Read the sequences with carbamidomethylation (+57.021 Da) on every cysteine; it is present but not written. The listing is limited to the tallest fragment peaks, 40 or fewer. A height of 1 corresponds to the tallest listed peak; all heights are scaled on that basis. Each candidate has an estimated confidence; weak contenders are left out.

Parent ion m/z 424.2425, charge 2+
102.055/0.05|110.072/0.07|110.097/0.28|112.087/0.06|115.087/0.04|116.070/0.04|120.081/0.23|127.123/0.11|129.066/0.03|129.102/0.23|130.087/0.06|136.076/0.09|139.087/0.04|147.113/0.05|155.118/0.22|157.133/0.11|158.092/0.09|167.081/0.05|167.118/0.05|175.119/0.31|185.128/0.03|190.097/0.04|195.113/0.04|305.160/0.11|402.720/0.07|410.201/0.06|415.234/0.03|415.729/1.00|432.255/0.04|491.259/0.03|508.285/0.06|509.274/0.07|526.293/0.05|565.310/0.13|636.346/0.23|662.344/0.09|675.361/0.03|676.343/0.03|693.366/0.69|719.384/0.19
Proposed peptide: (+26)-KGAGSVFR
Certainty: 90%
Backbone bonds with an ion: 6 of 7
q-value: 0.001
Protein match: Large ribosomal subunit protein uL2 (RPL8, P62917)
Protein's organism: Homo sapiens
Residues the ladder does not order: S5-V6
What each peak is:
112.087: imm(R-NH3)
120.081: imm(F)
127.123: a1
129.066: int GA
155.118: b1
158.092: y1-NH3
175.119: y1
195.113: b2-NH3
305.160: y2-NH3
410.201: b5-NH3
415.234: parent-H2O++
415.729: parent-NH3++
491.259: y4-NH3
508.285: y4
509.274: b6-NH3
526.293: b6
565.310: y5
636.346: y6
675.361: y7-H2O
676.343: y7-NH3
693.366: y7

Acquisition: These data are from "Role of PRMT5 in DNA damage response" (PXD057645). The sample originates from Homo sapiens. Proteins were subjected to digestion with trypsin. Acquisition: HCD on Orbitrap Exploris 240.